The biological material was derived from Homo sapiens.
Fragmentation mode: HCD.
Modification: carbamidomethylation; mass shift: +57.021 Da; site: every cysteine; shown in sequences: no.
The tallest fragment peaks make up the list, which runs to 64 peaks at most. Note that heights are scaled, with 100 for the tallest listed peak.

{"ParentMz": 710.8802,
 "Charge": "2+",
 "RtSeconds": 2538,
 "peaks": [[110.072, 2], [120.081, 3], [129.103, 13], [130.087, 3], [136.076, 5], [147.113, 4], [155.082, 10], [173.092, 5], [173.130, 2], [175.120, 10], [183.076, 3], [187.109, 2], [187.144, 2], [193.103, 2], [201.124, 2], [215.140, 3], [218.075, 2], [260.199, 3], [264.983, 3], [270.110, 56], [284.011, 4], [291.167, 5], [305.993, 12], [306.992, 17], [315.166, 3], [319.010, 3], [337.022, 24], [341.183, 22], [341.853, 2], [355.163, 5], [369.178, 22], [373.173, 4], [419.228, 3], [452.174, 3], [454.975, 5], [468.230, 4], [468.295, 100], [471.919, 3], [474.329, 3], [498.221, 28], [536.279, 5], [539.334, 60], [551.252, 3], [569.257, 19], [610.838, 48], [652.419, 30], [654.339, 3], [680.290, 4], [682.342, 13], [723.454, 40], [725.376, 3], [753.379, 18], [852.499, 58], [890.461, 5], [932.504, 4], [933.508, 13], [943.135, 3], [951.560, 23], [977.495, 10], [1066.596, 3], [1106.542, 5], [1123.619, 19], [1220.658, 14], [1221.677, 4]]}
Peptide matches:
1. EAPGDVEALAPPVR: 0.99
Modified residues: none
Theoretical neutral mass: 1419.7358 Da
Precursor error: +7.1 ppm
Bond coverage: 10 of 13
Species: Homo sapiens
Stretches of unproven order: E1-A2, P11-V13
Ion assignments: 155.082 (int(PG)) | 173.092 (a2) | 175.120 (y1) | 183.076 (b2-H2O) | 270.110 (int(PGD)) | 355.163 (b4) | 369.178 (int(PGDV)) | 468.295 (y4) | 498.221 (int(PGDVE)) | 539.334 (y5) | 551.252 (b6-H2O) | 569.257 (b6) | 610.838 (y12(2+)) | 652.419 (y6) | 680.290 (b7-H2O) | 723.454 (y7) | 852.499 (y8) | 951.560 (y9) | 1066.596 (y10) | 1123.619 (y11) | 1220.658 (y12)